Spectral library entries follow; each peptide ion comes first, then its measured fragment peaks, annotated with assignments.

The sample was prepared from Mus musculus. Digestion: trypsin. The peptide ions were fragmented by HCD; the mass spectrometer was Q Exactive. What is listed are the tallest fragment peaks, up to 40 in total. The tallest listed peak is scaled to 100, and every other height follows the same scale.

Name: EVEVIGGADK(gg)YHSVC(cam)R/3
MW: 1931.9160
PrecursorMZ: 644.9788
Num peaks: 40
156.101 2
175.118 4 y1
183.112 26
185.164 3
201.123 40 a2
211.107 16 b2-H2O
229.118 25 b2
301.114 2 GGAD internal
312.156 2
335.148 8 y2
340.149 18 b3-H2O
358.159 22 b3
411.223 2
434.216 3 y3
439.218 4 b4-H2O
455.206 2
457.227 7 b4
514.798 2
521.250 18 y4
532.256 8 y7^2
589.772 8 y8^2
625.288 11 y9^2
653.798 18 y10^2
658.308 25 y5
673.304 6 y11-H2O^2
682.311 100 y11^2
706.311 3
729.852 2 y12-H2O^2
730.340 3 y12-NH3^2
731.817 4
738.852 41 y12^2
788.390 15 y13^2
791.813 2
821.370 11 y6
843.363 3
843.900 4 y14-H2O^2
852.904 15 y14^2
1063.510 3 y7
1178.537 3 y8
1363.617 6 y11
Estimated confidence: 0.99

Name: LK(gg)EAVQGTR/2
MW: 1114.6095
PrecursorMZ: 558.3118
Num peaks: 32
84.081 77
86.097 16 imm L/I
110.072 3
129.102 12
136.075 3
141.102 4
175.119 10 y1
242.185 3
243.145 5
253.129 3
271.139 49
333.188 14 y3
356.231 5 b2
369.113 3
444.220 4 y4-NH3
444.748 3
461.246 16 y4
473.260 12
485.268 5 b3
501.290 4
501.771 26 y8^2
527.267 4
529.794 9
556.308 4 b4
560.311 13 y5
598.308 5
631.350 36 y6
731.332 4
742.373 5 y7-H2O
760.395 100 y7
1002.529 6 y8
1003.514 4
Estimated confidence: 0.99

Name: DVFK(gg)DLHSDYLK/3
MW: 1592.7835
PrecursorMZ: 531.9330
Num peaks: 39
110.071 22 imm H
115.050 4
120.081 36 imm F
127.086 7
129.102 36 y1-H2O
130.086 18 y1-NH3
136.075 19 imm Y
141.102 3
142.086 12
143.118 3
147.112 24 y1
159.091 4
169.097 6
170.080 4
175.119 5
185.164 4
187.107 100 a2
201.123 4
215.102 13 b2
242.149 5
249.159 5
260.197 7 y2
271.114 7
271.140 5
283.114 15
284.118 16
423.261 6 y3
425.769 7
495.750 4 y8^2
616.816 16 y9^2
625.317 12 y5
633.327 4
661.839 6
690.350 28 y10^2
731.194 5
746.412 4
762.376 5 y6
821.426 4
990.482 12 y8
Estimated confidence: 0.99

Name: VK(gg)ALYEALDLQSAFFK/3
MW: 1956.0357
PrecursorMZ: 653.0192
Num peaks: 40
136.075 45 imm Y
147.112 25 y1
157.134 18 AL-CO internal
185.128 8 AL internal
187.143 20
201.123 23 LD-CO internal
229.118 30 LD internal
242.149 10 LQ internal
271.141 7
294.180 47 y2
300.154 9 ALD internal
306.144 17 SAF internal
342.211 7 b2
409.722 18 b6^2
413.249 18 b3
427.269 14
441.248 34 y3
445.240 10 b7^2
512.285 26 y4
526.333 24 b4
599.317 69 y5
662.313 19
664.379 7
689.396 44 b5
709.367 18 y6-H2O
710.347 32 y6-NH3
727.375 63 y6
731.707 9
776.383 7
778.458 8
818.439 61 b6
840.457 57 y7
841.450 7
871.472 7 b7-H2O
889.472 98 b7
955.486 100 y8
955.668 9
1068.572 28 y9
1090.639 16
1117.592 23 b9
Estimated confidence: 0.99